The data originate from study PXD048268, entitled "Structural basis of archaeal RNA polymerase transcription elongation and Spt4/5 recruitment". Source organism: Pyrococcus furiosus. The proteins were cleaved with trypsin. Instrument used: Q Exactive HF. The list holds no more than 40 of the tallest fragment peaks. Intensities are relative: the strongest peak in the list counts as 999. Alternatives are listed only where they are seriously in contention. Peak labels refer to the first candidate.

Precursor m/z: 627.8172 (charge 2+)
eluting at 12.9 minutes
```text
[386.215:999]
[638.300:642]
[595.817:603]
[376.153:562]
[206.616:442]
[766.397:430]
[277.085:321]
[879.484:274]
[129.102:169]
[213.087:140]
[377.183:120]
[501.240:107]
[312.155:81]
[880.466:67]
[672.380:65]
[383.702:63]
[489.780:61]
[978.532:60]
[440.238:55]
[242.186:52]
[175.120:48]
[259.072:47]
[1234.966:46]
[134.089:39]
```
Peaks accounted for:
mz,ion
175.120,y1
213.087,b2-CH4SO
242.186,int IK
259.072,b2-H2O
277.085,b2
312.155,b3-CH4SO
376.153,b3
383.702,y7(2+)
386.215,y4
440.238,y8(2+)
489.780,y9(2+)
501.240,y5
595.817,precursor-CH4SO(2+)
638.300,y6
766.397,y7
879.484,y8
978.532,y9
Peptide: M(ox)EVIKHDGPGR (secure)
Formula: C52H87N17O17S; Theoretical neutral mass: 1253.6187 Da; Error: +0.9 ppm; Share of listed intensity explained: 83%; Cleavages seen: 7 of 10; Species: Pyrococcus furiosus; Precursor neutral mass: 1253.620 Da